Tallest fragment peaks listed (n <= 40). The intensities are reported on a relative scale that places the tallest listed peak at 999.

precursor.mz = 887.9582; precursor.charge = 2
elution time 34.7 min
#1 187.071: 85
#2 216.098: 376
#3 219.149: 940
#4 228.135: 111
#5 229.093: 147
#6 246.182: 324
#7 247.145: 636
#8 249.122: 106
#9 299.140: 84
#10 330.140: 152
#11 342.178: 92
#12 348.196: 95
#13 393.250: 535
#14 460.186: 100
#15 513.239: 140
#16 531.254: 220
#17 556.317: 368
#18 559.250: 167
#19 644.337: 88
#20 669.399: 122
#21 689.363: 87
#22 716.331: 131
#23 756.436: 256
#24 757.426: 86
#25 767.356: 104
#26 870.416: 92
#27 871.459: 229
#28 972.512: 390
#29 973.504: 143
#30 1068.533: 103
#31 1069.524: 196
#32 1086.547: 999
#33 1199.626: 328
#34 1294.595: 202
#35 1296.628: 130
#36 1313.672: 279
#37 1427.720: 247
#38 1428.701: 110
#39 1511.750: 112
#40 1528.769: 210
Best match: VFTNNLNTDSLYFVK
Certainty: 0.99
Error: +4.6 ppm
Share of listed intensity explained: 82%
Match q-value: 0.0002
Observed mass: 1773.902 Da
Peak labels: y9 = 1086.547; a2 = 219.149; b2 = 247.145; y3 = 393.250; y8 = 972.512; int TN = 216.098; y4 = 556.317; y10 = 1199.626; y2 = 246.182; y11 = 1313.672; y6 = 756.436; y12 = 1427.720; y7 = 871.459; y13 = 1528.769; y9-NH3 = 1069.524; b5-NH3 = 559.250; int TNN = 330.140; int NN = 229.093; y5 = 669.399; y13-NH3 = 1511.750; int NL = 228.135; int FT = 249.122; y9-H2O = 1068.533; b3 = 348.196; int NNL = 342.178; b6 = 689.363

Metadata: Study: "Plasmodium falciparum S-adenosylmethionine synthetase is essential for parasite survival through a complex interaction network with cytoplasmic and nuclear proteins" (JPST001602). The proteins had been digested by trypsin. These are HCD spectra.